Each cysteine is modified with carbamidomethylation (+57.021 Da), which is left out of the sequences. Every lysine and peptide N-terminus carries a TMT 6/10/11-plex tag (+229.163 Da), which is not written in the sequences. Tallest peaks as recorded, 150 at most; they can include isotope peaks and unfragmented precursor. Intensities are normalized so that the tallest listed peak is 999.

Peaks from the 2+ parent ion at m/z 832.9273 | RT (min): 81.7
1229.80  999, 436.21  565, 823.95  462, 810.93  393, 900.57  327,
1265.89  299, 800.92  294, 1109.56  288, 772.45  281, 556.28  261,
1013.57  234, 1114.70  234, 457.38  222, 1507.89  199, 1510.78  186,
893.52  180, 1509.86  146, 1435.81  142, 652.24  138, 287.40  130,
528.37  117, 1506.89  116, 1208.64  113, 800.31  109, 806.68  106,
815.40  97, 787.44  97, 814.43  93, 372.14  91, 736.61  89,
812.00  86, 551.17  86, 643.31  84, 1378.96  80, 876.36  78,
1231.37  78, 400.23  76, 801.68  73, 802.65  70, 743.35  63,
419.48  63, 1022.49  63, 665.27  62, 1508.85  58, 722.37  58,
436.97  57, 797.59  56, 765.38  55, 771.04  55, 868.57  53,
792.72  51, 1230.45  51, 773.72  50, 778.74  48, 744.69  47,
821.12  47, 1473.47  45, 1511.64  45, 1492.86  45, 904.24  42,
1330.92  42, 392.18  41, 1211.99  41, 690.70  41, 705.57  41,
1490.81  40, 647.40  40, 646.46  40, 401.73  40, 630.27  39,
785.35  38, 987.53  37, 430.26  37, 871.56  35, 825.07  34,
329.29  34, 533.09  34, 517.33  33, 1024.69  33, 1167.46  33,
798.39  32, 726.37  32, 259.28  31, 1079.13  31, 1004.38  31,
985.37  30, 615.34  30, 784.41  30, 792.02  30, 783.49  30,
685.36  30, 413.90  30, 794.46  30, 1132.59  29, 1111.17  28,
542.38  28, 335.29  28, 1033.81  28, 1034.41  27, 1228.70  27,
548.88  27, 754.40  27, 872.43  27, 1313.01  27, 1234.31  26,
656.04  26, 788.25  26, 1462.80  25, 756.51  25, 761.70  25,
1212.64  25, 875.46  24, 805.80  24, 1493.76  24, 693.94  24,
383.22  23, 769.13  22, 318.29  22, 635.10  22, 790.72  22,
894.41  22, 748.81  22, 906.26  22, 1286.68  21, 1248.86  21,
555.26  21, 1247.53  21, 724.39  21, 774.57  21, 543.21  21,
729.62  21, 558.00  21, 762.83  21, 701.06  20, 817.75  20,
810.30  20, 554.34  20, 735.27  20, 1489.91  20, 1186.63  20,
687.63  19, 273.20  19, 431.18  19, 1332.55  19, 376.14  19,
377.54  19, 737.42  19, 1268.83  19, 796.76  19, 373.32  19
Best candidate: GLGVSEQLTDTCR
Match confidence: 99%
PTMs: only the fixed ones; Calculated monoisotopic mass: 1663.8402 Da; Precursor error: -0.1 ppm; Explained intensity: 49%; Bond coverage: 12 of 12; Protein's organism: Paratrimastix pyriformis; Residues the ladder does not order: none
Matched peaks: 335.29: y2 | 436.21: y3 | 551.17: y4 | 652.24: y5 | 765.38: y6 | 893.52: y7 | 1022.49: y8 | 1109.56: y9 | 1208.64: y10 | 1265.89: y11 | 1378.96: y12 | 287.40: b1 | 400.23: b2 | 457.38: b3 | 556.28: b4 | 643.31: b5 | 772.45: b6 | 900.57: b7 | 1013.57: b8 | 1114.70: b9 | 1229.80: b10 | 1330.92: b11 | 1490.81: b12 | 875.46: y7-H2O | 1212.64: b10-NH3 | 259.28: a1 | 528.37: a4 | 823.95: precursor-H2O(2+) | 894.41: y7+i

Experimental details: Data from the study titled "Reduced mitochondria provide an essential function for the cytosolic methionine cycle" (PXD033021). Species sampled: Paratrimastix pyriformis. Enzymatic digestion was performed using trypsin. Instrument = Orbitrap Fusion; fragmentation = CID. The fragment scans are low resolution (about ±0.5 m/z).